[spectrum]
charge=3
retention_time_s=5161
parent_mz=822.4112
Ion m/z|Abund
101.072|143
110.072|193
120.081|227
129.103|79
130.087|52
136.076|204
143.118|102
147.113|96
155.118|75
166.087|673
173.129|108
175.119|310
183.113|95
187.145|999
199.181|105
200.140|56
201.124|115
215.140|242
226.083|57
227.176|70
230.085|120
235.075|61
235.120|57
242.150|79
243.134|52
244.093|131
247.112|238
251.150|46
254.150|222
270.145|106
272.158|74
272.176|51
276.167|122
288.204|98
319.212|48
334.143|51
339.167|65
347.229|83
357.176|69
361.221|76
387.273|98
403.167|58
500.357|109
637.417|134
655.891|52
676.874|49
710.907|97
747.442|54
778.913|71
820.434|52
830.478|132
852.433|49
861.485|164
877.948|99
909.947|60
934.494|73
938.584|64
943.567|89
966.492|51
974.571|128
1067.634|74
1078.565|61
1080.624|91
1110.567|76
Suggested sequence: VM(+15.99)SSLLDM(+15.99)GFSNAHINELLSVR (0.99)
Elemental formula: C105H173N29O35S2
Intensity explained: 29%
Cleavages seen: 12 of 21
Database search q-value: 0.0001
Species: Homo sapiens
Neutral mass: 2464.212 Da
Residues whose order the peaks leave open: V1-M2, S4-L5, G9-F10, S11-A13, N16-L19, S20-V21
Fragment assignments:
110.072,imm. H
120.081,imm. F
175.119,y1
183.113,b2-CH4SO
247.112,b2
270.145,b3-CH4SO
334.143,b3
357.176,b4-CH4SO
361.221,y3
403.167,b4-H2O
676.874,y12++
778.913,y14++
820.434,y15-CH4SO++
830.478,y7
852.433,y15++
877.948,y16-CH4SO++
909.947,y16++
934.494,y17-CH4SO++
943.567,y8
966.492,y17++
1080.624,y9

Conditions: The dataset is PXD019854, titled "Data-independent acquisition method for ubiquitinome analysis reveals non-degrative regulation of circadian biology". This sample is of Homo sapiens origin. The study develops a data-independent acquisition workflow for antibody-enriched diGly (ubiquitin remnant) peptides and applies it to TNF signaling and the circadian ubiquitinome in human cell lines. Sample details: strain: U2OS; material: cells; treatment: MG132 (proteasome inhibitor); dose: 10 µM; time: 4 h; medium: DMEM with 10% fetal bovine serum; extract: diGly (K-ε-GG) antibody enrichment; fraction: pool P2. Proteins were cut into peptides with trypsin. Instrument and fragmentation method: Q Exactive, HCD.